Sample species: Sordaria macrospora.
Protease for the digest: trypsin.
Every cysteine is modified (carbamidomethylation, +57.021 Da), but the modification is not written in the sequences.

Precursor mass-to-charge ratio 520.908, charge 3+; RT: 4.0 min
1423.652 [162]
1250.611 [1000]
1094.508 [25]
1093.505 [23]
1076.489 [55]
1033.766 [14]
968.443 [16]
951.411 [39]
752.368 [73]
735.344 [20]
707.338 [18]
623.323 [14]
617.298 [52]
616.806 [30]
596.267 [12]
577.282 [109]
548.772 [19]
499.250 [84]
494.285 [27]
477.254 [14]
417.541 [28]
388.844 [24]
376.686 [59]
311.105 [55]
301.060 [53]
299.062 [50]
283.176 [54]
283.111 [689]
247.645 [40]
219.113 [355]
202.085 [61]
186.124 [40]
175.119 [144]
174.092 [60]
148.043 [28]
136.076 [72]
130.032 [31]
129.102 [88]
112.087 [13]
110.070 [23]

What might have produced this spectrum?
M[Oxidation]YPGKTDEEYRR - 99%

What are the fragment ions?
1250.611 -> y10, 283.111 -> a2, 175.119 -> y1, 577.282 -> y9^2, 499.250 -> internal PGKTD, 752.368 -> y5, 136.076 -> immonium Y, 376.686 -> y5^2, 311.105 -> b2, 283.176 -> internal PGK, 617.298 -> y10-NH3^2, 186.124 -> internal GK, 247.645 -> y3^2, 951.411 -> y7-NH3, 616.806 -> y10-H2O^2, 417.541 -> y10^3, 494.285 -> y3, 735.344 -> y5-NH3, 548.772 -> y8^2, 707.338 -> y11^2, 968.443 -> y7, 477.254 -> y3-NH3, 623.323 -> y4, 112.087 -> immonium R-NH3